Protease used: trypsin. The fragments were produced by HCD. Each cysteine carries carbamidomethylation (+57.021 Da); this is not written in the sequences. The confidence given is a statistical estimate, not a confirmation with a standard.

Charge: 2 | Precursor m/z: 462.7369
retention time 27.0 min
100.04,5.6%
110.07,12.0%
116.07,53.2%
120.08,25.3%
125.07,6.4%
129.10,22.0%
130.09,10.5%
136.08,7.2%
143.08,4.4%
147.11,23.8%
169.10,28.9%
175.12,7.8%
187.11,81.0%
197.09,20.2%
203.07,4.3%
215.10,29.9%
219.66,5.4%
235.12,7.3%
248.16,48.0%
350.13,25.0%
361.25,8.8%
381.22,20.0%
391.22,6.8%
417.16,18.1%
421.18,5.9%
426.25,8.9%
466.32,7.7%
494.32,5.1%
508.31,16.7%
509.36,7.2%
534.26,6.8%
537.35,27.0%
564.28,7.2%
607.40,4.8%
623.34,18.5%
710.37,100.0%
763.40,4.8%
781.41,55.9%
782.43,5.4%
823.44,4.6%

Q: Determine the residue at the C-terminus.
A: K (lysine).

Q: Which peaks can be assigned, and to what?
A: 116.07 is a1, 120.08 is F immonium, 129.10 is y1-H2O, 130.09 is y1-NH3, 147.11 is y1, 187.11 is a2, 197.09 is b2-H2O, 203.07 is int. SD, 215.10 is b2, 248.16 is y2, 350.13 is int. SDF, 361.25 is y3, 417.16 is b4, 508.31 is y4, 623.34 is y5, 710.37 is y6, 763.40 is y7-H2O, 781.41 is y7

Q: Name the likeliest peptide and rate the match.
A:
  (ac)-TASDFITK, high

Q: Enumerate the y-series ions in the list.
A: y1, y2, y3, y4, y5, y6 and y7.